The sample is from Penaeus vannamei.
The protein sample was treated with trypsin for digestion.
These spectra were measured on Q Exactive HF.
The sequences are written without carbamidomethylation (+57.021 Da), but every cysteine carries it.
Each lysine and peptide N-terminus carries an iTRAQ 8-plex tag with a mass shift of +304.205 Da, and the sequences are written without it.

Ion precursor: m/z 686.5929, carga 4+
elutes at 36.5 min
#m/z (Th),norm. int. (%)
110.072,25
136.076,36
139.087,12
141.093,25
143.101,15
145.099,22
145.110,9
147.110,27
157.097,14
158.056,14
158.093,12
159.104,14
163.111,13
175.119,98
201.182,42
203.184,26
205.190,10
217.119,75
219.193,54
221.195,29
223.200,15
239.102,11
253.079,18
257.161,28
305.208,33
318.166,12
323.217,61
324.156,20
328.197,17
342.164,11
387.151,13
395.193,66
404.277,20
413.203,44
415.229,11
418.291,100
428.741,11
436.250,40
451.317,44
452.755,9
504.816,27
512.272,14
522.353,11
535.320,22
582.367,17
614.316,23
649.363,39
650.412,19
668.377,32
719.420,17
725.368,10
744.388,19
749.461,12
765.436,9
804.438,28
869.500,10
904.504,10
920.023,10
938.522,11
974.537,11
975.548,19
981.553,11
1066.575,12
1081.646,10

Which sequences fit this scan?
MVNYNDNTIFGQGEHHMK, near certain, 99%

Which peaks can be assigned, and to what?
451.317: y1; 436.250: b1; 649.363: b3; 136.076: imm Y; 110.072: imm H; 614.316: y8++; 535.320: b2; 744.388: y10++; 719.420: y3; 428.741: y4++

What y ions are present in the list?
y1, y3, y4, y8 and y10.

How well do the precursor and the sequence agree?
Theory gives m/z 686.5940; the error is then -1.6 ppm.